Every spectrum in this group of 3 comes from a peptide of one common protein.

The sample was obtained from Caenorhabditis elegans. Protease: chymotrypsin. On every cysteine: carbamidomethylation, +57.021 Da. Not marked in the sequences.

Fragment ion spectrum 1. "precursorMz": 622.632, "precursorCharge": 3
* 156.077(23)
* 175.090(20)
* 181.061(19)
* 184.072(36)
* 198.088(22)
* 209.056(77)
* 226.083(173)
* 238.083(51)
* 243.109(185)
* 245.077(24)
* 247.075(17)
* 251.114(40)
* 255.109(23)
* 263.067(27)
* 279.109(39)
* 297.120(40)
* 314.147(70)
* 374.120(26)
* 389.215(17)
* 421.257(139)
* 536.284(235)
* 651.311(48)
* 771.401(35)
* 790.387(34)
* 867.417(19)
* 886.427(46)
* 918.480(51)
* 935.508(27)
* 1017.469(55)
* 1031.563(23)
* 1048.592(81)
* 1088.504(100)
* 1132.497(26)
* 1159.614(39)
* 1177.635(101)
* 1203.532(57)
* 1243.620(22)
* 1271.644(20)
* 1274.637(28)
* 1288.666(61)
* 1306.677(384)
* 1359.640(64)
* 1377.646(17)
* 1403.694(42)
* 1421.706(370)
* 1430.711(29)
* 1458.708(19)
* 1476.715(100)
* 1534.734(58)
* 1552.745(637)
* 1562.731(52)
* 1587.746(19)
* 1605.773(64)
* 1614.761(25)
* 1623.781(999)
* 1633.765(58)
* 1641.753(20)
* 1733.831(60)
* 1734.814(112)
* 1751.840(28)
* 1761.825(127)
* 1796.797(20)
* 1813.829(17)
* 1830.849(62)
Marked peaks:
  421.26 y3
  536.28 y4
  651.31 y5
  935.51 y7
  1048.59 y8
  1177.64 y9
  1306.68 y10
  1421.71 y11
  1552.75 y12
  1623.78 y13
  1751.84 y14
  243.11 b2
  314.15 b3
  790.39 y6-NH3
  918.48 y7-NH3
  1031.56 y8-NH3
  1159.61 y9-H2O
  1288.67 y10-H2O
  1403.69 y11-H2O
  1534.73 y12-H2O
  1605.77 y13-H2O
  1733.83 y14-H2O
  1734.81 y14-NH3
  867.42 y14-H2O^2+
  226.08 b2-NH3
  297.12 b3-NH3
  245.08 DE internal
  247.08 MD internal
  374.12 DEE internal
Putative peptide: NQAMDEEIKRDDRVF (99%)

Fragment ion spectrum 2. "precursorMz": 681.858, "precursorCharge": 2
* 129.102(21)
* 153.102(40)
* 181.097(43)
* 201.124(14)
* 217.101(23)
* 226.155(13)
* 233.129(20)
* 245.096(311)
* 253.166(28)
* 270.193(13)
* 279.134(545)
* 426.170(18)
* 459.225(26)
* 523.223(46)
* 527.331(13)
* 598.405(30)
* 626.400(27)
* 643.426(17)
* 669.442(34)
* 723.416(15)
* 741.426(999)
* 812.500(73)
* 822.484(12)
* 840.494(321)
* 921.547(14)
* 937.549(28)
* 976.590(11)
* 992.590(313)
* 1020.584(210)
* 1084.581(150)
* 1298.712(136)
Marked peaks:
  279.13 y2
  426.17 y3
  523.22 y4
  270.19 b2
  527.33 b5
  626.40 b6
  741.43 b7
  840.49 b8
  937.55 b9
  1084.58 b10
  459.23 y4-CH4SO
  253.17 b2-NH3
  723.42 b7-H2O
  822.48 b8-H2O
  1020.58 b10-CH4SO
  598.41 a6
  812.50 a8
  201.12 VT internal
  217.10 PM[Oxidation]-CO internal
  245.10 PM[Oxidation] internal
Putative peptide: LRVTGVDVPM[Oxidation]PY (99%)

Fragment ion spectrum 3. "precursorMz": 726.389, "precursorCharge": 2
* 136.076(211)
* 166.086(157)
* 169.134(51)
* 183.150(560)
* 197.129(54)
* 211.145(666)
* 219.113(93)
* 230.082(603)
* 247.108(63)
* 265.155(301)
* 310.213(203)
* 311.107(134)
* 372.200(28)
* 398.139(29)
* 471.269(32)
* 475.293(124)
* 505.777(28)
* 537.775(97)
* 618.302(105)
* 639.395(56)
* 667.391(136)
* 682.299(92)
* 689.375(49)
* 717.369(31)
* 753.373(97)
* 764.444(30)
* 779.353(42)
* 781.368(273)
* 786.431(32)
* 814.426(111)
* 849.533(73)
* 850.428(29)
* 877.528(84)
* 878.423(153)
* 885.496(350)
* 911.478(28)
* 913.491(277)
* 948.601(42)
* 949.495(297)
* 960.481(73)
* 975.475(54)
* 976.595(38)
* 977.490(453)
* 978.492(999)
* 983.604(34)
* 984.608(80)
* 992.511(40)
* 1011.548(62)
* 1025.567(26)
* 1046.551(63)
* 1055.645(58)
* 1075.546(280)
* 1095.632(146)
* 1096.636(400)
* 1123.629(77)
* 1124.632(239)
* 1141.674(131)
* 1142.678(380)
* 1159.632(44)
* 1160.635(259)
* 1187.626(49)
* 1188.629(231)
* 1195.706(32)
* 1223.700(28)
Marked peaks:
  166.09 y1
  265.16 y2
  475.29 y4
  983.60 y9
  1141.67 y11
  311.11 b2
  398.14 b3
  682.30 b6
  781.37 b7
  878.42 b8
  977.49 b9
  537.78 b10^2+
  1187.63 b11
  247.11 b2-CH4SO
  618.30 b6-CH4SO
  717.37 b7-CH4SO
  814.43 b8-CH4SO
  913.49 b9-CH4SO
  1123.63 b11-CH4SO
  753.37 a7
  850.43 a8
  949.50 a9
  1159.63 a11
  310.21 VPI internal
  372.20 SAGR internal
  136.08 imm(Y)
Putative peptide: YM[Oxidation]SAGRVPVPIVF (99%)

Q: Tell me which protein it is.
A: Pyruvate dehydrogenase E1 component subunit beta, mitochondrial (pdhb-1, O44451).

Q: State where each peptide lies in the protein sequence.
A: NQAMDEEIKRDDRVF (32-46), YMSAGRVPVPIVF (124-136), LRVTGVDVPMPY (315-326).

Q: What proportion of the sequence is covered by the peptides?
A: That is 40 of 352 residues, so 11%.